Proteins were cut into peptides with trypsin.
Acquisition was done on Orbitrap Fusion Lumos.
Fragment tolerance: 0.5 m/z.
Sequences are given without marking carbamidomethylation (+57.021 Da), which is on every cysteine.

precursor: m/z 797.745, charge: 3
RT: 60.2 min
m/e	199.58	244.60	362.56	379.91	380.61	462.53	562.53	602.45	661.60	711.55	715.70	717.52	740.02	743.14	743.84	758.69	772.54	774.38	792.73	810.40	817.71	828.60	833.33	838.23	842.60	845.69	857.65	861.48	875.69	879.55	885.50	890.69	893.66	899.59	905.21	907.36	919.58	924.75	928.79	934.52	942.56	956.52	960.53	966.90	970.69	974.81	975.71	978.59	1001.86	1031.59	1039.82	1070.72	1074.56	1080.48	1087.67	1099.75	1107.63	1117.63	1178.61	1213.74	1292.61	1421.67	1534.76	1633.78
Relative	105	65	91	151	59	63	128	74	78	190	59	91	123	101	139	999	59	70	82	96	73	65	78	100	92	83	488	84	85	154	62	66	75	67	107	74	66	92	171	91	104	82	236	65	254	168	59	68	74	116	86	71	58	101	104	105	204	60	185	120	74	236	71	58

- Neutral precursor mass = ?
  Computed: 2390.213 Da. Method: (m/z − 1.00728) × 3.

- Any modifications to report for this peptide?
  Modifications to report: none.

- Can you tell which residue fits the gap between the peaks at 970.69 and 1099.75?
  The two peaks differ by 129.06; this matches glutamate (E), residue mass 129.04.

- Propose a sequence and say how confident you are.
  SKEAWDSGVFANEIVPVTVSQK
Assignment confidence: firm, 99%

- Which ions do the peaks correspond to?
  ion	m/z
y7 2+	379.91
y5	562.53
b5	602.45
y6	661.60
b13 2+	711.55
b6	717.52
y7	758.69
b15 2+	817.71
y16 2+	838.23
y8	857.65
b8	861.48
b9-H2O	942.56
b9	960.53
y9	970.69
y10	1099.75
b10	1107.63
b11	1178.61
y11	1213.74
b12	1292.61
b13	1421.67
b14	1534.76
b15	1633.78

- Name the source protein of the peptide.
  acetyl-CoA C-acetyltransferase (ACAT1, A0A6J0UHU2), residues 211 to 232.

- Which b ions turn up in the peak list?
  b5, b6, b8, b9, b10, b11, b12, b13, b14 and b15.